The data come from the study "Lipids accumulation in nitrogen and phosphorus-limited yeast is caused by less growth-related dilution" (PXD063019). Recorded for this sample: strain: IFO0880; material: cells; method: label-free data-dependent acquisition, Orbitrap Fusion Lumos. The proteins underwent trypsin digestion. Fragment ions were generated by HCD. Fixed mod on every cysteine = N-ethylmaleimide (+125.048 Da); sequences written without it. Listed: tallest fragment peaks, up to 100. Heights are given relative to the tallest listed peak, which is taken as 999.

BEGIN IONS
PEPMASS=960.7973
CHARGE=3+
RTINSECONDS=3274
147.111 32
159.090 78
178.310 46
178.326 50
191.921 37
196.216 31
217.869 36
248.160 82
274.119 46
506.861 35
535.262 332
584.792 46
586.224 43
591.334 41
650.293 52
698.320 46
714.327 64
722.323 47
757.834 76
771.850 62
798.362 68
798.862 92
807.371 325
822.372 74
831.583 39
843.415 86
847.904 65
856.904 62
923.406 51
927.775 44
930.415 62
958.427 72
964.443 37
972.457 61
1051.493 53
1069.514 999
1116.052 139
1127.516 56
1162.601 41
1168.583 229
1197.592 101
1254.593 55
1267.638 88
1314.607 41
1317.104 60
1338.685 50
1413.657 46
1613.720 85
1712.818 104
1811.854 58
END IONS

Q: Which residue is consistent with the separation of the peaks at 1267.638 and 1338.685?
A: Subtraction gives 71.047, which matches the residue mass of alanine (A) (71.037).

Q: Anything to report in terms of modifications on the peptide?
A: Modifications to report: none.

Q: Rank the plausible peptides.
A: VSWNYGGGHPTGTVEAVVPEHDTIETK
Match confidence: firm

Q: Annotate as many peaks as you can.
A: 1069.51 (y9), 535.26 (y9²⁺), 807.37 (b16²⁺), 1168.58 (y10), 1116.05 (y22²⁺), 1712.82 (b17), 1197.59 (y23²⁺), 798.86 (b16-NH3²⁺), 1267.64 (y11), 843.42 (y7), 1613.72 (b16), 248.16 (y2), 159.09 (imm. W), 958.43 (b9), 798.36 (b16-H2O²⁺), 847.90 (b17-H2O²⁺), 856.90 (b17²⁺), 771.85 (b15²⁺), 930.42 (a9), 972.46 (y8), 1317.10 (b25²⁺), 1811.85 (b18), 1254.59 (y24²⁺), 1051.49 (y9-H2O), 650.29 (b5), 1338.69 (y12), 698.32 (b14-H2O²⁺), 1413.66 (b14), 584.79 (y10²⁺), 274.12 (SW internal), 927.78 (y26³⁺), 1314.61 (b13), 591.33 (y5), 147.11 (y1)